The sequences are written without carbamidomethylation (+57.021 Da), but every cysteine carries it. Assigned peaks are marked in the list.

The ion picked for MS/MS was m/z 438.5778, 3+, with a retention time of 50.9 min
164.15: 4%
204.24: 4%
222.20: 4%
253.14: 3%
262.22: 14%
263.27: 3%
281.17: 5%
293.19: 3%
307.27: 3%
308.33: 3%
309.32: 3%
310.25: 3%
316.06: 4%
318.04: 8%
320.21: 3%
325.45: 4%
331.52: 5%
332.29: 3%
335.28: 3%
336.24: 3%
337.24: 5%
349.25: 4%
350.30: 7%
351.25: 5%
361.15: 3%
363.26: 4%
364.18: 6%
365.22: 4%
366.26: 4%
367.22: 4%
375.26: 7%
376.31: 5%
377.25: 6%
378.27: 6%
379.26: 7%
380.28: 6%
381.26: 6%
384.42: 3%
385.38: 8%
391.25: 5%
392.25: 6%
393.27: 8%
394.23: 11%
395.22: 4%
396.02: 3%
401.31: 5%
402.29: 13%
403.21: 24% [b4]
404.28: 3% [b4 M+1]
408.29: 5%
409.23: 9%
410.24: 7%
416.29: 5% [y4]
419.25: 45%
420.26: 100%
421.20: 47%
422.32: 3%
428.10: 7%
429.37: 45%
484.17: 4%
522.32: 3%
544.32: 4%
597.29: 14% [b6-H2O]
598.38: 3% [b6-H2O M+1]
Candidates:
- [+42.0106]-MGGDLVLGLGALR (prob. 40%)
- something unlisted (prob. 60%)

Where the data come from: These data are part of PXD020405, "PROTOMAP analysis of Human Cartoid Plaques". The specimen is from Homo sapiens. Digestion enzyme: trypsin. The data were collected using CID fragmentation. Fragment masses are of low resolution, good to about 0.5 m/z.